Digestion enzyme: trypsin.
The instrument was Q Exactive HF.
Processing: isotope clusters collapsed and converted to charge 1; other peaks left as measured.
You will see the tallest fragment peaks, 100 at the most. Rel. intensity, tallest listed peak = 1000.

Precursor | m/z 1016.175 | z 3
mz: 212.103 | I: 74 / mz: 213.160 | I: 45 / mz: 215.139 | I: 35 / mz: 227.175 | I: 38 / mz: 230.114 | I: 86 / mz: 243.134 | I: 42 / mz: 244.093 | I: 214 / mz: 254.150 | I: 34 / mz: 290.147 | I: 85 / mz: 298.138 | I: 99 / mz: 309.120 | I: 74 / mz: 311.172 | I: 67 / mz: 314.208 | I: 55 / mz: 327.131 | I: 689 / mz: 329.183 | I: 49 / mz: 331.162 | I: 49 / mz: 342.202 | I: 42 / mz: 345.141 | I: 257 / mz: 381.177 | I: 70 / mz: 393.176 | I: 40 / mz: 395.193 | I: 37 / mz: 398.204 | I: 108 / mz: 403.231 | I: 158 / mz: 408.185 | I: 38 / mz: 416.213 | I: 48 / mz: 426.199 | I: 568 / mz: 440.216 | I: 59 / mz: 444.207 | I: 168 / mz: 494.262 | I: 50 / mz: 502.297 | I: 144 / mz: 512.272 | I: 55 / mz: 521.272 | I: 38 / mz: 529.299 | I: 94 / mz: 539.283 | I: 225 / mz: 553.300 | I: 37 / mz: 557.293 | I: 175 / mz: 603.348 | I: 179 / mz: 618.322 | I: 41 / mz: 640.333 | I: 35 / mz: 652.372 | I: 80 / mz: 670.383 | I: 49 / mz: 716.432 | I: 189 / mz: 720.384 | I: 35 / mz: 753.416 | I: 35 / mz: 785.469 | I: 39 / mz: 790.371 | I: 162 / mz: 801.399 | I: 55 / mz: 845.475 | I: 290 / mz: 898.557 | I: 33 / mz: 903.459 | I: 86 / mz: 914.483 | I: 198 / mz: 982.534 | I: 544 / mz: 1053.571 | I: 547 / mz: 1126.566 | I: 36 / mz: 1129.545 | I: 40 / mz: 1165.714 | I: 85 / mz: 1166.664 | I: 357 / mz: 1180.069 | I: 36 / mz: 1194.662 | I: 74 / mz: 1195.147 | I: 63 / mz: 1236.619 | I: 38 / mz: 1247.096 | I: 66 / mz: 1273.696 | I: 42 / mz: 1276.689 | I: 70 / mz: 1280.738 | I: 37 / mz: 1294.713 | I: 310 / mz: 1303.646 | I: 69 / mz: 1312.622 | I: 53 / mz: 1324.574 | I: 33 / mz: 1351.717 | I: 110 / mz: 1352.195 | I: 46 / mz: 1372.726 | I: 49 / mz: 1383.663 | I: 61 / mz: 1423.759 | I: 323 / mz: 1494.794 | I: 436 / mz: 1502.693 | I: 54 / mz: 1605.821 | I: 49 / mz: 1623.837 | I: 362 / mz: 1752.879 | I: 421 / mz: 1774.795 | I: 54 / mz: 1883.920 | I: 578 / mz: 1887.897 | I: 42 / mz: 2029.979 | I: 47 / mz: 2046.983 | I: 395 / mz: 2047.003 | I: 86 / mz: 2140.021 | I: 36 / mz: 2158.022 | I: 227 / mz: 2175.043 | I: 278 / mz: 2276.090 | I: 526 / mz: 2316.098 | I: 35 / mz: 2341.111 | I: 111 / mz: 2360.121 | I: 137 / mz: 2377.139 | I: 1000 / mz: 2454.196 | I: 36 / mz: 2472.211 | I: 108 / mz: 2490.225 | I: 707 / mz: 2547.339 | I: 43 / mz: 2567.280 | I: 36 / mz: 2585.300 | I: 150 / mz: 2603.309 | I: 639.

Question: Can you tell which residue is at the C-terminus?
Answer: It is arginine (R).

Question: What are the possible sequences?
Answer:
- DGATVLLTTQYMEEAEQLAHELTVIDR (99%)

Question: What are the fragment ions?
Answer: 290.147 is y2, 403.231 is y3, 502.297 is y4, 603.348 is y5, 716.432 is y6, 845.475 is y7, 982.534 is y8, 1053.571 is y9, 1166.664 is y10, 1294.713 is y11, 1423.759 is y12, 1494.794 is y13, 1623.837 is y14, 1752.879 is y15, 1883.920 is y16, 2046.983 is y17, 2175.043 is y18, 2276.090 is y19, 2377.139 is y20, 2490.225 is y21, 2603.309 is y22, 244.093 is b3, 345.141 is b4, 444.207 is b5, 557.293 is b6, 670.383 is b7, 1605.821 is y14-H2O, 2158.022 is y18-NH3, 1129.545 is y19-H2O 2+, 2360.121 is y20-NH3, 1180.069 is y20-H2O 2+, 2472.211 is y21-H2O, 1236.619 is y21-H2O 2+, 2585.300 is y22-H2O, 327.131 is b4-H2O, 426.199 is b5-H2O, 539.283 is b6-H2O, 652.372 is b7-H2O, 753.416 is b8-H2O, 416.213 is a5, 529.299 is a6, 212.103 is TQ-H2O internal, 213.160 is VL internal, 215.139 is LT internal, 227.175 is LL internal, 230.114 is TQ internal, 243.134 is EL internal, 314.208 is TVL internal, 329.183 is GATV internal, 331.162 is TTQ internal, 393.176 is TQY internal

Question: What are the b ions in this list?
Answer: b3, b4, b5, b6 and b7.

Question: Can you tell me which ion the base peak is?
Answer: m/z 2377.139 represents y20, namely the last 20 residues (TTQYMEEAEQLAHELTVIDR), charge 1+.

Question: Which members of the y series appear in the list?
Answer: y2, y3, y4, y5, y6, y7, y8, y9, y10, y11, y12, y13, y14, y15, y16, y17, y18, y19, y20, y21 and y22.